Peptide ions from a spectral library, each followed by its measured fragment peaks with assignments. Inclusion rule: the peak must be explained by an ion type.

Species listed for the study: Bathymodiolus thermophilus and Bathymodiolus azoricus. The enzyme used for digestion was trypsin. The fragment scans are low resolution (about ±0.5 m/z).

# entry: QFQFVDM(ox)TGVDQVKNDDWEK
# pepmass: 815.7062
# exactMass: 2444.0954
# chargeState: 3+
387.32 / 0.18 <b3-NH3>,
462.34 / 0.09 <y3>,
534.28 / 0.16 <b4-NH3>,
577.31 / 0.05 <y4>,
581.47 / 0.09 <y9²⁺>,
633.37 / 0.08 <b5-NH3>,
717.20 / 0.09 <y12²⁺>,
747.44 / 0.12 <b6-H2O or b13-H2O²⁺>,
767.63 / 0.10 <y13²⁺>,
789.35 / 0.31 <y6-NH3>,
806.18 / 0.25 <y6>,
807.10 / 0.08 <y6 M+1>,
841.20 / 0.29 <y14²⁺>,
898.70 / 1.00 <y15²⁺>,
934.52 / 0.06 <y7>,
948.14 / 0.55 <y16²⁺>,
983.63 / 0.21 <b17-H2O²⁺>,
992.40 / 0.05 <b17²⁺>,
1021.74 / 0.57 <y17²⁺>,
1085.71 / 0.24 <y18²⁺ or b18²⁺>
$$$$
Est. probability: 99%